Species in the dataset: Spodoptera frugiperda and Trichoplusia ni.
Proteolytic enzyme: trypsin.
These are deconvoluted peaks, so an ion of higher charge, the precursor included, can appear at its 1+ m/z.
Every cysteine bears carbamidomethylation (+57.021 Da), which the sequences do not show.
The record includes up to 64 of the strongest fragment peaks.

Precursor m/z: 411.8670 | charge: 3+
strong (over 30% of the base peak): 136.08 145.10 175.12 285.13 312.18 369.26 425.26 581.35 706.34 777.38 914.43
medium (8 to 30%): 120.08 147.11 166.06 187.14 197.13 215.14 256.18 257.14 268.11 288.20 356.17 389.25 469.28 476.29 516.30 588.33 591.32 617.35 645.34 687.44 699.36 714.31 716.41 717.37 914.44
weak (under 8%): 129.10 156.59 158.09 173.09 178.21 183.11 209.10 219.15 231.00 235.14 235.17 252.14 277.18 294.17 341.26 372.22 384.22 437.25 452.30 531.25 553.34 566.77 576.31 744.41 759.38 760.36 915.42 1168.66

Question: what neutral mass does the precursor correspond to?
1232.579 Da, the result of (m/z minus 1.00728) times 3.

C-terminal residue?
Residue: arginine (R).

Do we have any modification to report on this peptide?
No, none to report.

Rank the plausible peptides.
TAFHADDSTLR
ID confidence: very high

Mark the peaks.
imm. F 120.08 | a2+ 145.10 | y1-NH3+ 158.09 | b2+ 173.09 | y1+ 175.12 | y2+ 288.20 | internal-AFH 356.17 | y3-NH3+ 372.22 | y3+ 389.25 | y4+ 476.29 | y9++ 531.25 | y10++ 566.77 | y5+ 591.32 | y6+ 706.34 | y7-NH3+ 760.36 | y7+ 777.38 | y8+ 914.43

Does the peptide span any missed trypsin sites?
Zero missed sites.

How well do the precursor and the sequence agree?
Calculation gives m/z 411.8668, hence an error of +0.5 ppm.

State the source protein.
Integrator complex subunit 7 (LOC118276279, A0A9R0EC36, Spodoptera frugiperda), residues 705 to 715; it is shared, with other genes numbering 2.

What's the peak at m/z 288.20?
Ion: y2+. m/z: 288.20. Corresponds to the last 2 residues (LR), charge 1+.